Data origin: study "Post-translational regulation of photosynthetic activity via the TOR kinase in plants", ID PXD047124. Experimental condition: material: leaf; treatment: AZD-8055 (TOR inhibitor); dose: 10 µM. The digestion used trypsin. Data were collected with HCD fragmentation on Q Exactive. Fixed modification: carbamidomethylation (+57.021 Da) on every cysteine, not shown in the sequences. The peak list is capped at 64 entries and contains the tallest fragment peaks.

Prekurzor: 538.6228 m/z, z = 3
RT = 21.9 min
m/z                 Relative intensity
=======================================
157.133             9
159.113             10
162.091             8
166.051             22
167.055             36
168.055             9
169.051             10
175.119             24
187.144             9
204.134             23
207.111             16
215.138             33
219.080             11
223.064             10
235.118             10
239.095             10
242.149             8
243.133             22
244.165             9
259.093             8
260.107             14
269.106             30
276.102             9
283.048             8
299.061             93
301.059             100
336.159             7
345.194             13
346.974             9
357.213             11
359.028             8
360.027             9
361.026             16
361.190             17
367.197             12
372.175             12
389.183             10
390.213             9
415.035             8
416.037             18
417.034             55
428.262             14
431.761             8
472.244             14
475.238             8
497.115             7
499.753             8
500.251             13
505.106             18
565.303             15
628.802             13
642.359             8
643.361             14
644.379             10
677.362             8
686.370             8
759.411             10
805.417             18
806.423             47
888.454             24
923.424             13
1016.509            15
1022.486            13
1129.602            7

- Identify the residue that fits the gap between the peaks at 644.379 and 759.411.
  The gap is 115.032, which matches aspartate (D), residue mass 115.027.

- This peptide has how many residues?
  A total of 13 residues.

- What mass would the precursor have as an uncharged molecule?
  The value is 1612.847 Da, the product of (m/z − 1.00728) and 3.

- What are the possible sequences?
  IEELLQEDQNVKR
Est. probability: 99%

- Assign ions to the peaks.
  175.119 -> y1 | 644.379 -> y5 | 759.411 -> y6 | 888.454 -> y7 | 1016.509 -> y8 | 1129.602 -> y9 | 565.303 -> y9^2 | 686.370 -> y11^2 | 243.133 -> b2 | 372.175 -> b3 | 499.753 -> y8-H2O^2 | 500.251 -> y8-NH3^2 | 677.362 -> y11-H2O^2 | 215.138 -> a2